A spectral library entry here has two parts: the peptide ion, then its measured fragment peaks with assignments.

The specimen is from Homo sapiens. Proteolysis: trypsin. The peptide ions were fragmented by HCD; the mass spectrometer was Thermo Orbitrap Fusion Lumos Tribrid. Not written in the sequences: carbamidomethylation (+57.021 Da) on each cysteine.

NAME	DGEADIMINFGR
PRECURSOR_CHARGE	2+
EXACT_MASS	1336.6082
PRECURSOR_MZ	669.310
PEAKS
93.424[5.2]; 102.055[24.5] (imm(E)); 103.311[5.4]; 104.053[6.7] (imm(M)); 110.071[15.4];
114.776[6.1]; 114.787[5.6]; 120.080[26.4] (imm(F)); 129.102[20.3]; 130.049[7.8];
136.075[24.7]; 145.061[14.2] (a(2)); 147.113[8.9]; 153.446[6.6]; 155.081[7.8];
164.793[7.6]; 173.055[34.7] (b(2)); 173.129[11.2]; 174.577[7.2]; 175.119[15.9] (y(1));
178.052[8.9]; 178.264[9.6]; 178.280[49.6]; 187.071[17.7] (int. GE); 199.180[15.2];
201.123[12.4] (int. DI-CO); 217.136[16.4]; 228.134[9.8] (int. IN); 229.117[9.9] (int. DI); 232.141[15.1] (y(2));
251.103[25.9]; 267.061[8.9]; 277.703[7.3]; 284.087[14.9] (b(3)-H2O); 289.128[8.2];
300.151[8.3]; 302.098[51.7] (b(3)); 303.184[7.7]; 310.213[13.9]; 351.201[11.8];
355.123[14.5] (b(4)-H2O); 359.031[8.2]; 360.160[10.4] (int. DIM); 361.027[14.6]; 373.134[17.1] (b(4));
379.211[14.0] (y(3)); 408.138[10.6]; 417.110[8.5]; 476.224[13.2] (y(4)-NH3); 488.159[13.4] (b(5));
493.250[29.2] (y(4)); 606.338[44.6] (y(5)); 607.332[16.8]; 703.314[15.2]; 737.376[100.0] (y(6));
789.400[8.8]; 816.399[19.3]; 850.460[65.2] (y(7)); 965.484[42.7] (y(8)); 1029.003[8.6];
1036.306[9.8]; 1036.531[24.5] (y(9))
Assignment confidence: high, 99%